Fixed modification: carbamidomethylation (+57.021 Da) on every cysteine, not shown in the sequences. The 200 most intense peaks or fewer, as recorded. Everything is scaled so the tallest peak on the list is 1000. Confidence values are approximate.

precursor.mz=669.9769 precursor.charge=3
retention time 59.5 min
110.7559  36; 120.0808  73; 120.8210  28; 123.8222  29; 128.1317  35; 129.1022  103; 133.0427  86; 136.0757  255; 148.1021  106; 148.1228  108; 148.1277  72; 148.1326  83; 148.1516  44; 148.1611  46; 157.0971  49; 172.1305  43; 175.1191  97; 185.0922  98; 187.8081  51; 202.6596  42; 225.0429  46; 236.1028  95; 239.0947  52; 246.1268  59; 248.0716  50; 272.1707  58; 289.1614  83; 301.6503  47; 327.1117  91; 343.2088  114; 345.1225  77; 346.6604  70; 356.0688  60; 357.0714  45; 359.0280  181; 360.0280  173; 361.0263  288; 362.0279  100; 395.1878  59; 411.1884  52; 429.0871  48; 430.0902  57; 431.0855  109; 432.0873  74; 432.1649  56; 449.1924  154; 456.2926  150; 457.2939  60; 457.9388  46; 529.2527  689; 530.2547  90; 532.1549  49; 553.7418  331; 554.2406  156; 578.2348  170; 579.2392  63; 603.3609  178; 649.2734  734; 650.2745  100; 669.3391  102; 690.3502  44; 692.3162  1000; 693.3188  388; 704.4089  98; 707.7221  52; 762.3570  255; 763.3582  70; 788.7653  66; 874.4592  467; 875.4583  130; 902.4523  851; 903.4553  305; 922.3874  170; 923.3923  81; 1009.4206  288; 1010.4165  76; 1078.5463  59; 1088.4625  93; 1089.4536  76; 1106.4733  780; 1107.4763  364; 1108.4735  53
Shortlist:
1. RAWDYPLPSCIAECGGR - confident
Mods: only the fixed ones | Calculated mass: 2006.9091 Da | Precursor mass error: -0.1 ppm | Bond coverage: 12 of 16 | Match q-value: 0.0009 | Neutral mass: 2006.909 Da
Explained peaks:
133.04 → imm(C(cam))
136.08 → imm(Y)
157.10 → internal PS-CO
175.12 → y1
185.09 → internal PS
248.07 → internal SC
289.16 → y3
327.11 → internal PSC-H2O
345.12 → internal PSC
346.66 → b5²⁺
395.19 → b6²⁺
432.16 → y4-NH3
449.19 → y4
529.25 → b4
530.25 → b4 iso1
553.74 → y10²⁺
554.24 → y10²⁺ iso1
578.23 → y5
579.24 → y5 iso1
649.27 → y6
650.27 → y6 iso1
692.32 → b5
693.32 → b5 iso1
762.36 → y7
763.36 → y7 iso1
874.46 → a7
875.46 → a7 iso1
902.45 → b7
903.46 → b7 iso1
922.39 → y8
923.39 → y8 iso1
1009.42 → y9
1010.42 → y9 iso1
1088.46 → y10-H2O
1106.47 → y10
1107.48 → y10 iso1
1108.47 → y10 iso2

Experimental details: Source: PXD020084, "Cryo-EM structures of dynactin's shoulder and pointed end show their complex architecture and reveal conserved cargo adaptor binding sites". The biological source of the sample is Homo sapiens. Sample details: run type: fraction series; material: purified dynactin complex from brain; treatment: BS3 crosslinking; dose: 1.5 mM BS3; time: 2 hours crosslinking at 4 °C; extract: strong cation exchange crosslink enrichment; fraction: SCX fractions 18-19. For digestion, trypsin was used. For these measurements the instrument was Orbitrap Fusion Lumos.